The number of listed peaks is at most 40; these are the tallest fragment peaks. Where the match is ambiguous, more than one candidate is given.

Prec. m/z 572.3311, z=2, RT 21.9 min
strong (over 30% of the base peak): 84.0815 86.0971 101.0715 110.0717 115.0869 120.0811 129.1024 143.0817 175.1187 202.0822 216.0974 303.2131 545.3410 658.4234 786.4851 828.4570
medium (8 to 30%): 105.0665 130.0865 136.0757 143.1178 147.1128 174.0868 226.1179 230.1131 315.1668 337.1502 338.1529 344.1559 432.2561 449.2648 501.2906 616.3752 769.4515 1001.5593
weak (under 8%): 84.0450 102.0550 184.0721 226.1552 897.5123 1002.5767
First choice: [+43.0058]-VSQQILEKR
ID confidence: 0.90
Not ruled out: none
Chemical formula: C48H86N16O16
Intensity explained: 61%
Backbone bonds with an ion: 8 of 8
Protein match: Complex I assembly factor ACAD9, mitochondrial (ACAD9, Q9H845)
Residues: 601-609
Measured neutral mass: 1142.648 Da
Order not shown by the fragments: none
Explained peaks: imm(E-H2O) = 84.0450, imm(K-NH3) = 84.0815, imm(L/I) = 86.0971, imm(Q) = 101.0715, imm(E) = 102.0550, a1 = 115.0869, b1 = 143.0817, y1 = 175.1187, SQ internal = 216.0974, b2 = 230.1131, y2 = 303.2131, SQQ internal = 344.1559, y3 = 432.2561, y7-NH3++ = 449.2648, y8++ = 501.2906, y4 = 545.3410, y5 = 658.4234, y6-NH3 = 769.4515, y6 = 786.4851, y7-NH3 = 897.5123

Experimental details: The sample analysed here came from Homo sapiens. Experimental condition: material: lung tissue; clinical group: lung squamous cell carcinoma tumor; method: label-free LC-MS/MS, Q Exactive, basic reversed-phase fractionation; fraction: bRPLC fraction 09. Proteins were digested with trypsin. Precursors were fragmented using HCD.